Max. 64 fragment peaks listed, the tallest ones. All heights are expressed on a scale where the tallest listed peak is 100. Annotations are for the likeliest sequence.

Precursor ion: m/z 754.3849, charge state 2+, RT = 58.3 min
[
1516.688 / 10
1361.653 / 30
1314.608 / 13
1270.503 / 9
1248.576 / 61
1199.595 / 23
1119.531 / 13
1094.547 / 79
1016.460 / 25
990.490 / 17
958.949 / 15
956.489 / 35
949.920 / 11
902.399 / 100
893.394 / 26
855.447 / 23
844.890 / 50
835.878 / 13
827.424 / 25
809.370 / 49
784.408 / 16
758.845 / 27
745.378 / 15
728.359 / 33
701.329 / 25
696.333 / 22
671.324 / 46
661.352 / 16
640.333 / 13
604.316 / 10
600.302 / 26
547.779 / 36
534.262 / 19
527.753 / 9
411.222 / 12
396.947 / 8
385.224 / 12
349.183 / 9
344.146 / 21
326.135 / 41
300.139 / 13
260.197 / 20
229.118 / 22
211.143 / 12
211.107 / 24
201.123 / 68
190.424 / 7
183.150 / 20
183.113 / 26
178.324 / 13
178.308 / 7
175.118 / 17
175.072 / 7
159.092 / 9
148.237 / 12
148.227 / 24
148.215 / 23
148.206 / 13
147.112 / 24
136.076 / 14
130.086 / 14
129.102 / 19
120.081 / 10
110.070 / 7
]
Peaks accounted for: 147.112: y1 +K; 260.197: y2 +L; 640.333: y10++; 229.118: b2 +LD; 385.224: b3 +R; 728.359: b6 +EVD; 827.424: b7 +V; 990.490: b8 +Y; 1119.531: b9 +E; 1248.576: b10 +E; 1361.653: b11 +L; 129.102: y1-H2O; 130.086: y1-NH3; 211.107: b2-H2O; 201.123: a2; 745.378: prec-H2O++; 326.135: EVD-H2O internal; 344.146: EVD internal; 136.076: immonium Y
First choice: LDREVDVYEELK (99%)
Mass error: -0.9 ppm | Matched intensity: 33% | Bond coverage: 8 of 11 | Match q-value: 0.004 | Protein match: Uroporphyrinogen decarboxylase (FGENESH: predicted gene_5.377, A0A0K3CIC7) | Protein positions: 145-156 | Species: Rhodotorula toruloides | Specificity: one end was not made by the enzyme | Order taken from the database: L1-D2, E4-D6

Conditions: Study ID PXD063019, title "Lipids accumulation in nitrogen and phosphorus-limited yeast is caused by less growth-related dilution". The study's record names Yarrowia lipolytica and Rhodotorula toruloides. Experimental condition: strain: IFO0880; material: cells; method: label-free data-dependent acquisition, Orbitrap Fusion Lumos. The peptides come from proteins digested with trypsin. The method of fragmentation was HCD.